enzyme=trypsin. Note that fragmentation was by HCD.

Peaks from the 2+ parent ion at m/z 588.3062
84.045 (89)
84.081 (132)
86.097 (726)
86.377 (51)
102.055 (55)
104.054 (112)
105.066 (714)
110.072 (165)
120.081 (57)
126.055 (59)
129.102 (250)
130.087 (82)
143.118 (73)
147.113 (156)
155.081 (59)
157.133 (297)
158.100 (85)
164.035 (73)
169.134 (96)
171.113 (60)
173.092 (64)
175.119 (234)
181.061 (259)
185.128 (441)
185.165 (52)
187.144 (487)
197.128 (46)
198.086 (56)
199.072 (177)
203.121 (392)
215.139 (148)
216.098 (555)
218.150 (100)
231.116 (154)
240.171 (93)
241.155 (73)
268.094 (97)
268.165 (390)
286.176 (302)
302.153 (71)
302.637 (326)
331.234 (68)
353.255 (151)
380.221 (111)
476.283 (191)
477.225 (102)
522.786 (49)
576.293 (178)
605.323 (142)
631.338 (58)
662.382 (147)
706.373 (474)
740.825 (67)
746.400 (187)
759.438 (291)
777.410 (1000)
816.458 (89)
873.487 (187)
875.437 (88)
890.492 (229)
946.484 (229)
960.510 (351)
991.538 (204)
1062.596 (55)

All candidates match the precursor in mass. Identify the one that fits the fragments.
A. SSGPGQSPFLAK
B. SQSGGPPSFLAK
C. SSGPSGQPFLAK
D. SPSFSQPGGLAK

The peptide is SQSGGPPSFLAK (B). The number of matched b and y ions is 4 for A, 10 for B, 3 for C and 4 for D.

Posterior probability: 99%
Peak identities: 147.113: y1, 218.150: y2, 331.234: y3, 662.382: y6, 759.438: y7, 380.221: y7^2, 816.458: y8, 873.487: y9, 960.510: y10, 216.098: b2, 129.102: y1-18, 130.087: y1-17, 198.086: b2-18, 199.072: b2-17, 84.045: imm(Q-17), 84.081: imm(K-17), 86.097: imm(L/I), 120.081: imm(F)
Apparently also in the isolation window: LATIATESTLR, charge 2, m/z 588.34; its peaks: 175.119: y1, 185.128: b2, 286.176: b3, 476.283: y4, 605.323: y5, 706.373: y6, 777.410: y7, 890.492: y8, 991.538: y9